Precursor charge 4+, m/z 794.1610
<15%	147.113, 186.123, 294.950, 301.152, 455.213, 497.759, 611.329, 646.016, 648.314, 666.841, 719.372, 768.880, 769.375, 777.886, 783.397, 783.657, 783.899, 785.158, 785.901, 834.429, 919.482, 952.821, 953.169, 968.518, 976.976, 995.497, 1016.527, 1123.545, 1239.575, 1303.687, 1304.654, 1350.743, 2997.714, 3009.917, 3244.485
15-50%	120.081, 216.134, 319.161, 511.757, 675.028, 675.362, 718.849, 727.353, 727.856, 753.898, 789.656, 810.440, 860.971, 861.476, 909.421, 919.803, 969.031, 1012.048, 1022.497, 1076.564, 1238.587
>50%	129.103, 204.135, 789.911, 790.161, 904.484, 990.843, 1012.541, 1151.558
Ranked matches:
- FTRNEFNLESKSTIGVEFATRSIQVDGK, probability 99%
Mods: none | Molecular formula: C139H221N39O46 | Calculated monoisotopic mass: 3172.6153 Da | Mass error: -0.1 ppm | Bond coverage: 14 of 27
Matched peaks: 120.081 [imm(F)] | 129.103 [y1-H2O+] | 147.113 [y1+] | 186.123 [y2-H2O+] | 204.135 [y2+] | 216.134 [SK internal] | 301.152 [y3-H2O+] | 319.161 [y3+] | 455.213 [b7++] | 511.757 [b8++] | 611.329 [y11++] | 646.016 [y18+++] | 648.314 [b5+] | 666.841 [y12-H2O++] | 675.028 [y19+++] | 675.362 [y19+++ isotope] | 718.849 [b12-NH3++] | 727.353 [b12++] | 727.856 [b12++ isotope] | 753.898 [y14++] | 768.880 [b13-H2O++] | 769.375 [b13-NH3++] | 777.886 [b13++] | 789.656 [prec-H2O++++] | 789.911 [prec-NH3++++] | 790.161 [prec-NH3++++ isotope] | 810.440 [y15++] | 834.429 [b14++] | 860.971 [y16++] | 861.476 [y16++ isotope] | 904.484 [y17++] | 909.421 [b7+] | 919.482 [b24+++] | 968.518 [y18++] | 976.976 [b17++] | 990.843 [b26+++] | 1012.048 [y19++] | 1012.541 [y19++ isotope] | 1022.497 [b8+] | 1076.564 [y20++] | 1123.545 [a9+] | 1151.558 [b9+] | 1238.587 [b10+]

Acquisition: The sample under study is from Homo sapiens. Digestion protease: trypsin. How were the ions fragmented? By HCD.